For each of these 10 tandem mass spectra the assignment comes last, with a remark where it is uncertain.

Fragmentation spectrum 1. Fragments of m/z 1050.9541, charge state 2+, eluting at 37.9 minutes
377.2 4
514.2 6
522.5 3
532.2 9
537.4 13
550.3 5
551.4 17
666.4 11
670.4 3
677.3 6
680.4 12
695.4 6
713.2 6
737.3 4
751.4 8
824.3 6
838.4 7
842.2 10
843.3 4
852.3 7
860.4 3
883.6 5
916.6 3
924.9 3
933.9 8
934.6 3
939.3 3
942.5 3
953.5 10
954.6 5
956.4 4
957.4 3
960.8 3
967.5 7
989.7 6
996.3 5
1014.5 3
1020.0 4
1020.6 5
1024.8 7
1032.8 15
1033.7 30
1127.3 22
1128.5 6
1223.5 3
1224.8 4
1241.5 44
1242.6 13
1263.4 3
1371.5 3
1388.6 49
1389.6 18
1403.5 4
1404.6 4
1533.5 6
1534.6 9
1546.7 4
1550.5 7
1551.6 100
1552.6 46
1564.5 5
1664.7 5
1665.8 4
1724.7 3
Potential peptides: not identified

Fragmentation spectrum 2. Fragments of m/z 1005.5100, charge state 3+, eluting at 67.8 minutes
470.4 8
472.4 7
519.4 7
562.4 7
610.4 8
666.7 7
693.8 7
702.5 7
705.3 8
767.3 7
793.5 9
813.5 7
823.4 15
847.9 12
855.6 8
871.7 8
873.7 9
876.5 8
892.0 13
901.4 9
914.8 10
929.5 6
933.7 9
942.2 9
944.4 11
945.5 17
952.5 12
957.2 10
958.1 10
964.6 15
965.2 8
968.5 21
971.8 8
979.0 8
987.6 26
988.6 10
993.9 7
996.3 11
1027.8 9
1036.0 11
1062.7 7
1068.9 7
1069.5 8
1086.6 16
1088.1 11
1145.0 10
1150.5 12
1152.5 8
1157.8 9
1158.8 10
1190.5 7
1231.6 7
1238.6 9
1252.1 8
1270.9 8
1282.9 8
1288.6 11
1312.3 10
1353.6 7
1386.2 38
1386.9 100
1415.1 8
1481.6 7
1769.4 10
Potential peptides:
1. PVWLTEFAPLSEDDSAVASWIQTNIPK: strong
Modified residues: none | Molecular formula: C139H208N32O43 | Explained intensity: 25% | Cleavages seen: 8 of 26
Ions assigned: 1386.2 = b25 2+ | 987.6 = y18 2+ | 1086.6 = y9 | 823.4 = y15 2+ | 944.4 = b8 | 1036.0 = y19 2+ | 1145.0 = y21 2+ | 1157.8 = y10 | 1238.6 = y11-H2O | 965.2 = b18 2+ | 1069.5 = y9-NH3 | 1062.7 = y20-H2O 2+ | 813.5 = y7 | 929.5 = b17 2+

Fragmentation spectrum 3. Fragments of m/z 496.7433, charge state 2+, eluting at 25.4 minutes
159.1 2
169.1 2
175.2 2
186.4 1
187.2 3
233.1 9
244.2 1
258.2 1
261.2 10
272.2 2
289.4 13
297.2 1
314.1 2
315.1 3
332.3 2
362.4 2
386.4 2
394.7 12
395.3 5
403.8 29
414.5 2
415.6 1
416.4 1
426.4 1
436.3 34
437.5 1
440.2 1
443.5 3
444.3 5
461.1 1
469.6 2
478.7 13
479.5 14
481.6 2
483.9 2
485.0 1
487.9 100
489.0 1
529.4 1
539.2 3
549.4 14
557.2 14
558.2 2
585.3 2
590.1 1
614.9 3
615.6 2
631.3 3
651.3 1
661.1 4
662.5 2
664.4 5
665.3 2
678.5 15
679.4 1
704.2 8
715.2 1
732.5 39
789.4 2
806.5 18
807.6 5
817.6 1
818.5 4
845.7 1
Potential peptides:
1. GQ[Deamidated]QELFNR: strong
2. GQQ[Deamidated]ELFNR: very weak
Same sequence; the site is what is uncertain.
Modified residues: deamidation on Q2 | Molecular formula: C42H65N13O15 | Explained intensity: 59% | Cleavages seen: 6 of 7
Ions assigned for the leading candidate: 487.9 = prec-H2O 2+ | 436.3 = y3 | 403.8 = y6 2+ | 806.5 = y6 | 678.5 = y5 | 549.4 = y4 | 289.4 = y2 | 394.7 = y6-H2O 2+ | 444.3 = b4 | 807.6 = y6 isotope | 818.5 = b7 | 315.1 = b3 | 187.2 = b2 | 539.2 = b5-H2O | 789.4 = y6-NH3 | 437.5 = y3 isotope | 679.4 = y5 isotope

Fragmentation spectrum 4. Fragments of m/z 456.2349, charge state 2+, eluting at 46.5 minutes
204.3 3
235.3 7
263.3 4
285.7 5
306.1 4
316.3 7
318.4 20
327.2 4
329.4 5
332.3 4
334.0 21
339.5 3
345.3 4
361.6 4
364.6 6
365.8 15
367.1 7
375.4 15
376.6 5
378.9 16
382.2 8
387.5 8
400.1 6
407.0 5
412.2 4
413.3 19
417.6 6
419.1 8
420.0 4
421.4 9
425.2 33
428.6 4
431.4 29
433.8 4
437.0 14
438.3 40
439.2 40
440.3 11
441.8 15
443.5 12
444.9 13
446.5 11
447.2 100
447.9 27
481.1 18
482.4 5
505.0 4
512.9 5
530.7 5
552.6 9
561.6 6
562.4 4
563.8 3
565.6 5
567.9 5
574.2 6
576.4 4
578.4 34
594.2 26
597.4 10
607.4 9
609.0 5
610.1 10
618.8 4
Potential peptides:
1. [Formyl]-GTFFLNGK: strong
Modified residues: formylation on the N-terminus | Molecular formula: C43H62N10O12 | Explained intensity: 33% | Cleavages seen: 3 of 7
Ions assigned: 447.2 = prec-H2O 2+ | 578.4 = y5 | 431.4 = y4 | 594.2 = b5 | 334.0 = b3 | 318.4 = y3 | 481.1 = b4 | 306.1 = a3

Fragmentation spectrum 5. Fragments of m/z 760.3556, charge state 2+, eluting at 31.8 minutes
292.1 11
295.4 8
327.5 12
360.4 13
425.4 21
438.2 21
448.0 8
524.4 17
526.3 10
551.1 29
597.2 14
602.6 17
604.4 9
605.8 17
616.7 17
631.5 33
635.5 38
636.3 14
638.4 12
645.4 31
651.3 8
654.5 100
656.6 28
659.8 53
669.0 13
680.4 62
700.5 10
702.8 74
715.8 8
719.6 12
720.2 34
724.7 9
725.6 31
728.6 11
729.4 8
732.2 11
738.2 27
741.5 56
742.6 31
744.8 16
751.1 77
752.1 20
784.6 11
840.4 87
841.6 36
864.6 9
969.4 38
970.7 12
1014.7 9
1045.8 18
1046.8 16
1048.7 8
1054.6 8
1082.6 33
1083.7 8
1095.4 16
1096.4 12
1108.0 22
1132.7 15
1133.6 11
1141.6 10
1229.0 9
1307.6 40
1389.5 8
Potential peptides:
1. DPPQLEN[Deamidated]SNVYSR: strong
Modified residues: deamidation on N7 | Molecular formula: C64H98N18O25 | Explained intensity: 50% | Cleavages seen: 10 of 12
Ions assigned: 654.5 = y11 2+ | 840.4 = y7 | 751.1 = prec-H2O 2+ | 702.8 = y12 2+ | 680.4 = b6 | 1307.6 = y11 | 969.4 = y8 | 841.6 = y7 isotope | 1082.6 = y9 | 725.6 = y6 | 551.1 = b5 | 438.2 = b4 | 425.4 = y3 | 524.4 = y4 | 605.8 = y10 2+ | 1095.4 = b10 | 1096.4 = b10 isotope | 638.4 = y5 | 292.1 = b3-H2O | 1083.7 = y9 isotope

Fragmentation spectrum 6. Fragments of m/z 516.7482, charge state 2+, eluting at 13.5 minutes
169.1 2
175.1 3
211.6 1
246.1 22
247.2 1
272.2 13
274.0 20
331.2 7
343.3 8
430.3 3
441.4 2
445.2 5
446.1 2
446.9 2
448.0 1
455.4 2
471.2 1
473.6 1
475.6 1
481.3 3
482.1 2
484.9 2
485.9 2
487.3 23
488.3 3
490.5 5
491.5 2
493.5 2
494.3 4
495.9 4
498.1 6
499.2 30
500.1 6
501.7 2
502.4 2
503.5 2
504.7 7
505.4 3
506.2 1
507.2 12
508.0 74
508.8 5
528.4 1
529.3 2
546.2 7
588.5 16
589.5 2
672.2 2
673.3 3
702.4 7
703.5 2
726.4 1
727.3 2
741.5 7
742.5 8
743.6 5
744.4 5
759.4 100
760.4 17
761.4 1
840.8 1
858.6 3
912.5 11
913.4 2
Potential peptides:
1. C[Propionamide]VGNTGSAPR: moderate
Ions assigned: 759.4 = y8 | 508.0 = prec-H2O 2+ | 487.3 = y5 | 246.1 = a2 | 274.0 = b2 | 760.4 = y8 isotope | 588.5 = y6 | 272.2 = y2 | 343.3 = y3 | 702.4 = y7 | 331.2 = b3 | 546.2 = b5 | 744.4 = b8-NH3 | 445.2 = b4 | 430.3 = y4 | 488.3 = y5 isotope | 673.3 = b7-NH3 | 175.1 = y1 | 529.3 = b5-NH3 | 703.5 = y7 isotope | 446.1 = b4 isotope | 589.5 = y6 isotope

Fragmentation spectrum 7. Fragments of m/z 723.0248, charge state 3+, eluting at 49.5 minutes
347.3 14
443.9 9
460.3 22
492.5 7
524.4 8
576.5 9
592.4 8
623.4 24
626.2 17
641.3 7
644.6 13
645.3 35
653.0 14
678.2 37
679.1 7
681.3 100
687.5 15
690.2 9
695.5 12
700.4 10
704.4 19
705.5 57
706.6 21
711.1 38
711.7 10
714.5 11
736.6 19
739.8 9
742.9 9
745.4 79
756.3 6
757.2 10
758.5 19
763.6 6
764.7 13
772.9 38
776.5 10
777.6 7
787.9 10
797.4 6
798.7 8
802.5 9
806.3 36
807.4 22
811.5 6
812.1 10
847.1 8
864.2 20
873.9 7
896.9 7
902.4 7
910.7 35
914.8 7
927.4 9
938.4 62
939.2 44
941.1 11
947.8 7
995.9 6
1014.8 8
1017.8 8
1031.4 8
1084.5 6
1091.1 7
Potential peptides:
1. SQVSYIQPLGN[Deamidated]GDAIYIGDR: strong
Modified residues: deamidation on N11 | Molecular formula: C95H147N25O33 | Explained intensity: 29% | Cleavages seen: 7 of 19
Ions assigned: 745.4 = y14 2+ | 772.9 = b15 2+ | 678.2 = b6 | 806.3 = b7 | 910.7 = b17 2+ | 623.4 = y5 | 460.3 = y4 | 736.6 = y6 or y14-H2O 2+ | 347.3 = y3 | 927.4 = y17 2+ | 576.5 = y11 2+ | 679.1 = b6 isotope

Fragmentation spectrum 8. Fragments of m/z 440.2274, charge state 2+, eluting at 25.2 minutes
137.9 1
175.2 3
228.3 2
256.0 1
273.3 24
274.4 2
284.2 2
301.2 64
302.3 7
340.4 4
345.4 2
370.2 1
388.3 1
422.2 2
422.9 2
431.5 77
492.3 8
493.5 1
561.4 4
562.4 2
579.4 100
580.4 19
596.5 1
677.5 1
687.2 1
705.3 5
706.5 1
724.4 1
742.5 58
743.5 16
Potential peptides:
1. HYSFGIR: very strong
Modified residues: none | Molecular formula: C41H58N12O10 | Explained intensity: 92% | Cleavages seen: 5 of 6
Ions assigned: 579.4 = y5 | 431.5 = prec-H2O 2+ | 301.2 = b2 | 742.5 = y6 | 273.3 = a2 | 580.4 = y5 isotope | 743.5 = y6 isotope | 492.3 = y4 | 705.3 = b6 | 561.4 = y5-H2O | 175.2 = y1 | 345.4 = y3 | 706.5 = b6 isotope | 493.5 = y4 isotope

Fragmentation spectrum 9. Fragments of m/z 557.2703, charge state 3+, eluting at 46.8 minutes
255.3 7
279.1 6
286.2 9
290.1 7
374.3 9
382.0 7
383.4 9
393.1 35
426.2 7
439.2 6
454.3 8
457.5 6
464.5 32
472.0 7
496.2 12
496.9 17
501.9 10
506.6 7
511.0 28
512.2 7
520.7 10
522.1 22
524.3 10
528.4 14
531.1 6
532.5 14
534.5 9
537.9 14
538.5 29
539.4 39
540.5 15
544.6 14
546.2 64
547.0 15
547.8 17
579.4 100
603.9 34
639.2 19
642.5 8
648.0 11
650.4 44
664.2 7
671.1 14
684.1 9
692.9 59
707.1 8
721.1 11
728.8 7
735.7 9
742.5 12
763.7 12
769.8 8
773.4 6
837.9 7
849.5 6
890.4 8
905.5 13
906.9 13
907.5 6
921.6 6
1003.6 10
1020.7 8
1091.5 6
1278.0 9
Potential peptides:
1. WVDHPEE[Methyl]LADAFAR: weak
2. WVDHPE[Methyl]ELADAFAR: very weak
Same sequence; the site is what is uncertain.
Ions assigned for the leading candidate: 579.4 = y5 | 546.2 = b9 2+ | 692.9 = y12 2+ | 650.4 = y6 | 393.1 = y3 | 603.9 = b10 2+ | 464.5 = y4 | 538.5 = b4 | 511.0 = b8 2+ | 639.2 = b11 2+ | 742.5 = y13 2+ | 763.7 = y7 | 501.9 = b8-H2O 2+ | 684.1 = y12-H2O 2+ | 286.2 = b2 | 1020.7 = b8 | 290.1 = y5 2+ | 1091.5 = b9 | 907.5 = b7

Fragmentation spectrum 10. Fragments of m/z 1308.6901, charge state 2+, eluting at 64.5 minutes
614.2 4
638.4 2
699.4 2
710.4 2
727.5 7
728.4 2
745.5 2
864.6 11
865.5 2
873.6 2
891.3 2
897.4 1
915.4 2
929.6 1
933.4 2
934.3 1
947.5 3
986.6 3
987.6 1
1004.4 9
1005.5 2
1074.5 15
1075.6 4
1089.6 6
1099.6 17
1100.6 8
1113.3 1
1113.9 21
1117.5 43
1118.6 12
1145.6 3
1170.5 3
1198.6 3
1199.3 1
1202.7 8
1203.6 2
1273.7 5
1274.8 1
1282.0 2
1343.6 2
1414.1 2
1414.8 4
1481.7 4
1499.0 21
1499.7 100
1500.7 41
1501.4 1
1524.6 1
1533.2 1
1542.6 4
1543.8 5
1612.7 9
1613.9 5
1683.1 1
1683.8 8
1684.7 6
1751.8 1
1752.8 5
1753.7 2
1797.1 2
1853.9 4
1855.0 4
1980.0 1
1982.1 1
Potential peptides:
1. GYGIPFQGLAIPQ[Deamidated]AGAPLPELFSGSK: very strong
Modified residues: deamidation on Q13 | Molecular formula: C123H186N28O35 | Explained intensity: 82% | Cleavages seen: 12 of 25
Ions assigned: 1499.7 = y15 | 1117.5 = b11 | 1500.7 = y15 isotope | 1113.9 = y22 2+ | 1099.6 = b11-H2O | 1074.5 = y10 | 1118.6 = b11 isotope | 864.6 = y8 | 1004.4 = b10 | 1612.7 = y16 | 1683.8 = y17 | 1202.7 = y12 | 1089.6 = a11 | 1684.7 = y17 isotope | 1752.8 = b18 | 1273.7 = y13 | 1613.9 = y16 isotope | 1853.9 = y19 | 1855.0 = y19 isotope | 1414.8 = b14 | 1075.6 = y10 isotope | 1481.7 = y15-H2O | 1542.6 = b16 | 1145.6 = y11 | 1198.6 = y24 2+ | 986.6 = b10-H2O | 1005.5 = b10 isotope | 933.4 = b9 | 865.5 = y8 isotope | 915.4 = b9-H2O | 1753.7 = b18 isotope | 638.4 = y6 | 1203.6 = y12 isotope | 1343.6 = b13 | 1274.8 = y13 isotope | 987.6 = b10-H2O isotope | 934.3 = b9 isotope

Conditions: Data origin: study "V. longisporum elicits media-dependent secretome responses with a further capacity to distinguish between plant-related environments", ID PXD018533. Sample from Verticillium longisporum. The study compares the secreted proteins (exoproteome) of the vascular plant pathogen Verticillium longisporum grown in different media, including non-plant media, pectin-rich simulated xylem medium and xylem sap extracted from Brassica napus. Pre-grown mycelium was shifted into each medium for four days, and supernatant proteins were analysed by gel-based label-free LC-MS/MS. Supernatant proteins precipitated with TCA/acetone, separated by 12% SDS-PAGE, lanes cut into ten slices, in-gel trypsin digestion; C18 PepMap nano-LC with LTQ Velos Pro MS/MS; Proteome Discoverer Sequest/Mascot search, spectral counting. Sample conditions: strain: Vl43; material: culture supernatant (exoproteome); medium: simulated xylem medium; time: 4 days in test medium after 4 days pre-culture. Proteins were digested with trypsin. Fragment spectra were generated by CID and measured on LTQ Orbitrap Velos. The fragment scans are low resolution (about ±0.5 m/z).